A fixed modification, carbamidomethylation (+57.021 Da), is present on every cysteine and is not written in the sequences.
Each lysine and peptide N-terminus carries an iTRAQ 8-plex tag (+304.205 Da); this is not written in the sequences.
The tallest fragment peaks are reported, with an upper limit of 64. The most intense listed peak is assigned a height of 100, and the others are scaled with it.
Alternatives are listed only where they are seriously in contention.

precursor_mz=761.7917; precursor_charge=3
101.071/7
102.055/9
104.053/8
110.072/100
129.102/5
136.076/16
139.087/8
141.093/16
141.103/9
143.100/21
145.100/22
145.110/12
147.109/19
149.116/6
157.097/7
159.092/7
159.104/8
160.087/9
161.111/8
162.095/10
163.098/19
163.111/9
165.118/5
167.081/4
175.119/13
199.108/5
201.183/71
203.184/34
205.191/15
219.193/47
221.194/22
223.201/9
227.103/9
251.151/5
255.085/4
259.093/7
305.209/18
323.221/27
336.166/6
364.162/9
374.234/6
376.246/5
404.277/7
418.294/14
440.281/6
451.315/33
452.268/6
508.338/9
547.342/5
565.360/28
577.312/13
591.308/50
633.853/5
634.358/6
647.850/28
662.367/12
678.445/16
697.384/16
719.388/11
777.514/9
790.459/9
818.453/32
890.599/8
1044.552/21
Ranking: {"IEDGVPQ[Deamidated]HLVLVLGGK": "fairly high, 95%"}
Calculated monoisotopic mass: 2282.3459 Da
Intensity explained: 42%
Bond coverage: 14 of 15
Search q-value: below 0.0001
Protein: Collagen alpha-3(VI) chain (COL6A3, P12111)
Species: Homo sapiens
Annotation:
mz,ion
102.055,imm. E
110.072,imm. H
364.162,int PQ[Deamidated]H
418.294,b1+
451.315,y1+
508.338,y2+
547.342,b2+
565.360,y3+
591.308,b8++
647.850,b9++
662.367,b3+
678.445,y4+
697.384,b10++
719.388,b4+
777.514,y5+
790.459,a5+
818.453,b5+
890.599,y6+
1044.552,b7+

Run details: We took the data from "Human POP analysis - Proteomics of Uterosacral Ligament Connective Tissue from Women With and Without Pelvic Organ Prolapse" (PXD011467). organism=Homo sapiens. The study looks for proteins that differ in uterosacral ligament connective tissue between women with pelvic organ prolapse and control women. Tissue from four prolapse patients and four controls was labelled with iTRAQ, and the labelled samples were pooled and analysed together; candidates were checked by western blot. The sample: material: uterosacral ligament connective tissue. Digestion enzyme: trypsin. Data were collected on Q Exactive.